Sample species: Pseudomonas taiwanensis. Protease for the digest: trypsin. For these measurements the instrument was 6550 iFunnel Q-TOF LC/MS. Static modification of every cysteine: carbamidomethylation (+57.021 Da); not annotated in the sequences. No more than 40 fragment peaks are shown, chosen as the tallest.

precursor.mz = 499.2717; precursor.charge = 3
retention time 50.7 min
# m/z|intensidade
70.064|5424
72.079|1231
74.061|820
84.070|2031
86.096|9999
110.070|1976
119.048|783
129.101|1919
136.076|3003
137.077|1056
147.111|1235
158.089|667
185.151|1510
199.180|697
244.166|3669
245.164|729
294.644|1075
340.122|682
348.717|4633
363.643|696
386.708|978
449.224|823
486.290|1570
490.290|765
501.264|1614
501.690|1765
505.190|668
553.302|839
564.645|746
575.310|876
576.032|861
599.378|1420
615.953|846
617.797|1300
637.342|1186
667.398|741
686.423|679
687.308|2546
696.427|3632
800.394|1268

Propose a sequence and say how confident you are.
YSDHIALPIELPK (firm, 99%)

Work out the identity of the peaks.
imm P at 70.064, y1^2 at 74.061, imm L/I at 86.096, imm H at 110.070, y1-H2O at 129.101, imm Y at 136.076, y1 at 147.111, y2 at 244.166, internal SDH at 340.122, y6^2 at 348.717, b8^2 at 449.224, y4 at 486.290, y5 at 599.378, b6 at 687.308, y6 at 696.427, b7 at 800.394

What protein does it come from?
Chaperone protein HtpG (htpG, A0ABR6V126), residues 203 to 215.

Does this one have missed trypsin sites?
No.

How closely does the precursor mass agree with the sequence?
Error in ppm: -10.0 (calculated m/z 499.2767).